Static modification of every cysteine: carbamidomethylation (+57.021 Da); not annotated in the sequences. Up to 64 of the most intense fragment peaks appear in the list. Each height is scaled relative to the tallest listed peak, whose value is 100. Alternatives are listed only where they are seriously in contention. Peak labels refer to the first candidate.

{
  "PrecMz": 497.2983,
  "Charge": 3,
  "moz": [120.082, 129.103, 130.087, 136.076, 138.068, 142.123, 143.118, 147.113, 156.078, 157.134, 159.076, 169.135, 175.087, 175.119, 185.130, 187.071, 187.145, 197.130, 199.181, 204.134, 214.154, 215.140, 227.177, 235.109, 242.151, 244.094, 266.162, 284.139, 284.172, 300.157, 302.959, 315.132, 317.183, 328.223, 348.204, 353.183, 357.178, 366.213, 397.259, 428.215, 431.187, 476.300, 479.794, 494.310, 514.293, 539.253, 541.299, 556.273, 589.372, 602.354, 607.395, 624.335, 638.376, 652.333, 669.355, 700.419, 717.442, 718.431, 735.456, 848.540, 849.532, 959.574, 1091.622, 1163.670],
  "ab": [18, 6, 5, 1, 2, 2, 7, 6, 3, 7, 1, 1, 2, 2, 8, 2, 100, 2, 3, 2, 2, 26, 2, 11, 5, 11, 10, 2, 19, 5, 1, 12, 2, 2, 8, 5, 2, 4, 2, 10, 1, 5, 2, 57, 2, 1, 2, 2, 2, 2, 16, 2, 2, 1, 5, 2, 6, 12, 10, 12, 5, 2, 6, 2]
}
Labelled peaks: 129.103 is y1-H2O, 130.087 is y1-NH3, 147.113 is y1, 157.134 is IA-CO internal, 159.076 is AD-CO internal, 185.130 is IA internal, 187.071 is AD internal, 187.145 is a2, 197.130 is b2-H2O, 199.181 is LI-CO internal, 214.154 is QL-CO internal, 215.140 is b2, 227.177 is LI internal, 242.151 is QL internal, 244.094 is DQ internal, 266.162 is y2-H2O, 284.172 is y2, 300.157 is IAD internal, 315.132 is ADQ internal, 328.223 is b3, 348.204 is PLH internal, 357.178 is DQL internal, 397.259 is y3, 428.215 is IADQ internal, 476.300 is y4-H2O, 494.310 is y4, 514.293 is b5, 607.395 is y5, 624.335 is b6-H2O, 638.376 is y11++, 718.431 is y6-NH3, 735.456 is y6, 848.540 is y7, 959.574 is y8-NH3, 1091.622 is y9
Proposed peptide: TLIADQLQIPLHK, 0.99
Modified residues: none | Molecular formula: C68H116N18O19 | Mass error: +4.5 ppm | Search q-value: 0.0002 | Neutral mass: 1488.873 Da

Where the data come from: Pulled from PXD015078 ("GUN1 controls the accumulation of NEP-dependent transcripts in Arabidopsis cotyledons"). Species sampled: Arabidopsis thaliana. Soluble protein extracts from 6-day-old seedlings grown on plates with or without the plastid translation inhibitor lincomycin were analysed by DDA proteomics to find chloroplast transit peptide fragments. Wild type and gun1 mutants were compared; the runs here are wild type (Col-0) only. Conditions of this sample: strain: Col-0; genotype: wild type; material: seedlings (cotyledons); treatment: none (no lincomycin); time: 6 days after sowing; extract: soluble protein fraction. Peptides were produced with trypsin as the protease. The instrument in this experiment was Q Exactive.